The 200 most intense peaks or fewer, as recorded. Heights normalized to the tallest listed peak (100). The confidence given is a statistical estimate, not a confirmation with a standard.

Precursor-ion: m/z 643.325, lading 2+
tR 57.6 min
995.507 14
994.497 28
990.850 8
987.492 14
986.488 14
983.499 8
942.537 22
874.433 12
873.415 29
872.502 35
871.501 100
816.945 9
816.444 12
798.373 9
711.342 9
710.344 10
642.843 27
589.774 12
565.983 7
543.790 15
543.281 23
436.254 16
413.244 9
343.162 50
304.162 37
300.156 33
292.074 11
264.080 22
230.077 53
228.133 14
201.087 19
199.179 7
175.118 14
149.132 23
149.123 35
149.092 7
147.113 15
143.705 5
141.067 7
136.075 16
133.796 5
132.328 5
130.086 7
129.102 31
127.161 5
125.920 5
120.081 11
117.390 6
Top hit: AEVLYKYDER
Posterior probability: 0.99
Modified residues: none | Elemental formula: C58H88N14O19 | Cleavages seen: 6 of 9 | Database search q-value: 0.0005 | Protein: Large ribosomal subunit assembly factor BipA (typA, A0A3E2VGP6) | Residues the ladder does not order: A1-E2, K6-D8
Ion assignments: y1 at 175.12; y2 at 304.16; y5 at 710.34; y6 at 873.42; y7 at 986.49; y8 2+ at 543.28; b2 at 201.09; b3 at 300.16; b4 at 413.24; imm Y at 136.08; y5 isotope at 711.34; y7 isotope at 987.49

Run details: Anaerobic cultures treated 4 h with 50 µM urolithin M6 or DMSO; cells pelleted, PBS-washed, sonicated in Tris/NaCl lysis buffer with protease inhibitors; soluble proteins analysed by untargeted LC-MS/MS on an Orbitrap Fusion. Sample conditions: material: cell lysate; treatment: vehicle (DMSO); time: 4 h. Peptides were generated by digestion with trypsin. These spectra were measured on Orbitrap Fusion.